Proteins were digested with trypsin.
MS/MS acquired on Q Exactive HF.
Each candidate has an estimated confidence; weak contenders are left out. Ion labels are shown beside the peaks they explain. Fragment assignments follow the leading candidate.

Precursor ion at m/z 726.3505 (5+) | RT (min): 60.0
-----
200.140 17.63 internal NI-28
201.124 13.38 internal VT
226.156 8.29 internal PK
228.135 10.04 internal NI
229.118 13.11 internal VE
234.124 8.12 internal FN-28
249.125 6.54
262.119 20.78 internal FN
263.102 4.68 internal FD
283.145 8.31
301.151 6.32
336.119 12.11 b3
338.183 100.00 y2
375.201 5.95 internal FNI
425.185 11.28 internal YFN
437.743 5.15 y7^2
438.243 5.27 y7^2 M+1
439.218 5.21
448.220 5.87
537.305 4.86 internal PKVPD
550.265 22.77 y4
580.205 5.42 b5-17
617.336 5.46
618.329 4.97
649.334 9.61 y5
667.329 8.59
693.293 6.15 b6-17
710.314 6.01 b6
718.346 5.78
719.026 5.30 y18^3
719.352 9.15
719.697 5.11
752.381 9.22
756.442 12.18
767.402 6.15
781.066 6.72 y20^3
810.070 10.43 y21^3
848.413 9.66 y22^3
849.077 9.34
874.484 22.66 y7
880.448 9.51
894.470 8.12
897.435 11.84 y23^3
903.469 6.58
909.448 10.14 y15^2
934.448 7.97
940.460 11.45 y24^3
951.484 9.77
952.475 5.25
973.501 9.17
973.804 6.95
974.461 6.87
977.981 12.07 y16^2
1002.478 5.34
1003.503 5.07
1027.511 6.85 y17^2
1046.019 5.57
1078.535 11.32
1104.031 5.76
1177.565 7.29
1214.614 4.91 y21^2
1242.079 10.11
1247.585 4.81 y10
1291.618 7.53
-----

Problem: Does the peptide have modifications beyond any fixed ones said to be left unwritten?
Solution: Modifications to report: none.

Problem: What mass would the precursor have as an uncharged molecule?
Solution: 3626.716 Da = 5 × (m/z − 1.00728).

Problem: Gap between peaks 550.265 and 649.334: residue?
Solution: Here the gap is 99.069, a match for valine (V) with its residue mass of 99.068.

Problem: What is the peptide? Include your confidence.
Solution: GDYFNIVEFDSSVTVHELKEADEEPKVPDYR (0.99)

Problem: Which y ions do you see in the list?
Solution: y2, y4, y5, y7, y10, y15, y16, y17, y18, y20, y21, y22, y23 and y24.

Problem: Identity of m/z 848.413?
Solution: Peak m/z 848.413 -> y22^3: the last 22 residues (DSSVTVHELKEADEEPKVPDYR), charge 3+.

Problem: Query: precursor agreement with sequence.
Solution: Using the theoretical m/z of 726.3483, one obtains an error of +3.0 ppm.